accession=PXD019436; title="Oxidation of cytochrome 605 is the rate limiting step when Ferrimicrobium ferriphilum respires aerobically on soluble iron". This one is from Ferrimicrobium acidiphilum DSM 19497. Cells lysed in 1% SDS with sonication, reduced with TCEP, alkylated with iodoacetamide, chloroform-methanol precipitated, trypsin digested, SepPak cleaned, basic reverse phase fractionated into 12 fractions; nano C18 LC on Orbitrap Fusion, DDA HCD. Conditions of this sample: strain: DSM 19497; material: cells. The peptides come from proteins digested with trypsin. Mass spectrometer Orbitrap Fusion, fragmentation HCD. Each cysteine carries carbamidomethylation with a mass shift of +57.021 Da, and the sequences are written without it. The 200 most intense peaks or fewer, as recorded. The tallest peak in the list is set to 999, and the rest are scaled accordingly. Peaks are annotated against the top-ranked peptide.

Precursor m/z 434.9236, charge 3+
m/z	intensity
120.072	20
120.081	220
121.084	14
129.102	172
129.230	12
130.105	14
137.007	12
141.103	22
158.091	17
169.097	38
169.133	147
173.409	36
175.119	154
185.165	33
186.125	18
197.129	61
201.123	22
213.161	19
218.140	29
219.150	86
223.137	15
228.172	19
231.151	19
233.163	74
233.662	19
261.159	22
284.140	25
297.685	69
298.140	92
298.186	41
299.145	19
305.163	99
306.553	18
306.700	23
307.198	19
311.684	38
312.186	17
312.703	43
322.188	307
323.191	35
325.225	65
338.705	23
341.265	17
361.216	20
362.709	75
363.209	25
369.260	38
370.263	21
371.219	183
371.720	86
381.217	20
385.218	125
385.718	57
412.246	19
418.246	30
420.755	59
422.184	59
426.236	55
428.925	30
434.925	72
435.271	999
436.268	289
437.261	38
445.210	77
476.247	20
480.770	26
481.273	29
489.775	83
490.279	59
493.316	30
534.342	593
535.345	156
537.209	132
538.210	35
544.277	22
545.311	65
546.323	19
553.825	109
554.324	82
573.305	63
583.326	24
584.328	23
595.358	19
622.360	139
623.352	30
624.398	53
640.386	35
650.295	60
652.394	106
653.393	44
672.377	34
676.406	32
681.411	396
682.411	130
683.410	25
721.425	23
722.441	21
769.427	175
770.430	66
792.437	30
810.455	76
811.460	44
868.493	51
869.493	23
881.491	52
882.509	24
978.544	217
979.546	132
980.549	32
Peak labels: y1 +R 175.12; y2 +F 322.19; y3++ +I 218.14; y4 +V 534.34; y5 +F 681.41; y6 +E 810.46; y7 +A 881.49; y8 +P 978.54; y8++ 489.78; y9++ +K 553.83; b2 +PV 197.13; b3 +K 325.23; b5 +PA 493.32; b6 +E 622.36; b6++ 311.68; b7 +F 769.43; b7++ 385.22; b8 +V 868.49; y1-NH3 158.09; y2-NH3 305.16; y3-NH3 418.25; y6-H2O 792.44; y8-H2O++ 480.77; y9-NH3++ 545.31; b8-NH3++ 426.24; a2 169.13; precursor-H2O+++ 428.93; precursor+++ 434.93; int(PA-CO) 141.10; int(PA) 169.10; int(VI-CO) 185.17; int(VI) 213.16; int(VK) 228.17; int(IF) 261.16; int(PAE) 298.14; int(PAEF) 445.21; int(PAEFV) 544.28; F immonium 120.08; F immonium isotope 121.08; int(PAE) isotope 299.15; b6++ isotope 312.19; y2 isotope 323.19; b7++ isotope 385.72; y8-H2O++ isotope 481.27; y8++ isotope 490.28; y4 isotope 535.35; y9++ isotope 554.32; y5 isotope 682.41; y5 2nd isotope 683.41; b7 isotope 770.43; y6 isotope 811.46; b8 isotope 869.49; y8 isotope 979.55; y8 2nd isotope 980.55
ID: PVKPAEFVIFR (0.99)
Modifications: none
Formula: C64H99N15O14
Calculated mass: 1301.7496 Da
Error: -0.5 ppm
Matched intensity: 57%
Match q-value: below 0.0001
Protein match: Phage tail sheath protein (FEAC_28460, A0A0D8FR14)
Species: Ferrimicrobium acidiphilum